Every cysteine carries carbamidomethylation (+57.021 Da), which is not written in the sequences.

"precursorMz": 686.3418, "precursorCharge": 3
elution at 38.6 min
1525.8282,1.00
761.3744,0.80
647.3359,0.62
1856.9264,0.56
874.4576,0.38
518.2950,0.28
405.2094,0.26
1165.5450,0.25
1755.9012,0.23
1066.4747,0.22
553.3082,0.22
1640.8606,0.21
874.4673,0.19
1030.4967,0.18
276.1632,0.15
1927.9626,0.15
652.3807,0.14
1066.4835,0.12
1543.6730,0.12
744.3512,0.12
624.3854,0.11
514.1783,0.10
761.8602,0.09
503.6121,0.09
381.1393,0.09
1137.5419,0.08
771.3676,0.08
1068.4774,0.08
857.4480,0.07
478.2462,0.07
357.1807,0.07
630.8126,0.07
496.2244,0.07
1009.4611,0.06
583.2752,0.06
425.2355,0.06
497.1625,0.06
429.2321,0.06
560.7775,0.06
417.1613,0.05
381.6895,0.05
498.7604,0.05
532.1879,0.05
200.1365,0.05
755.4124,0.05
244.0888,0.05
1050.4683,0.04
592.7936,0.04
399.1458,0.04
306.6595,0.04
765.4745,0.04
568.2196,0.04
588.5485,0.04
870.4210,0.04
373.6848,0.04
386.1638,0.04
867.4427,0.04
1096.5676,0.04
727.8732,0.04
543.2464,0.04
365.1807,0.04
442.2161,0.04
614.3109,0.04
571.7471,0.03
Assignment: EATDDPRLEGVLNEIETR
Match confidence: 0.99
PTMs: none | Molecular formula: C85H141N25O34 | Monoisotopic mass: 2056.0073 Da | Error: -1.8 ppm | Share of listed intensity explained: 67% | Source protein: Flagellar assembly protein FliX (fliX, O32348) | Protein's organism: Caulobacter vibrioides
Peaks accounted for:
m/z 276.1632: y2
m/z 405.2094: y3
m/z 518.2950: y4
m/z 647.3359: y5
m/z 761.3744: y6
m/z 874.4673: y7
m/z 1525.8282: y13
m/z 1640.8606: y14
m/z 1755.9012: y15
m/z 1856.9264: y16
m/z 1927.9626: y17
m/z 417.1613: b4
m/z 532.1879: b5
m/z 744.3512: y6-NH3
m/z 857.4480: y7-NH3
m/z 399.1458: b4-H2O
m/z 514.1783: b5-H2O
m/z 1009.4611: b9-H2O
m/z 1066.4835: b10-H2O
m/z 1165.5450: b11-H2O
m/z 583.2752: b11-H2O 2+
m/z 761.8602: b14-NH3 2+
m/z 553.3082: internal PRLEG
m/z 652.3807: internal PRLEGV

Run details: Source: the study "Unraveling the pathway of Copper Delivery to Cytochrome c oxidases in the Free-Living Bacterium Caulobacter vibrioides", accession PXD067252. Sample organism: Caulobacter vibrioides NA1000. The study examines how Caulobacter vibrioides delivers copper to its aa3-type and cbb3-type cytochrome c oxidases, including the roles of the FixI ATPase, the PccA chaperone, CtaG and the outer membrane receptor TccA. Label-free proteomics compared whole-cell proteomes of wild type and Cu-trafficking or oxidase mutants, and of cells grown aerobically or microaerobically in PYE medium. Sample conditions: strain: NA1000; material: whole cells. The proteins were cleaved with trypsin. The mass spectrometer used for acquisition was timsTOF Pro.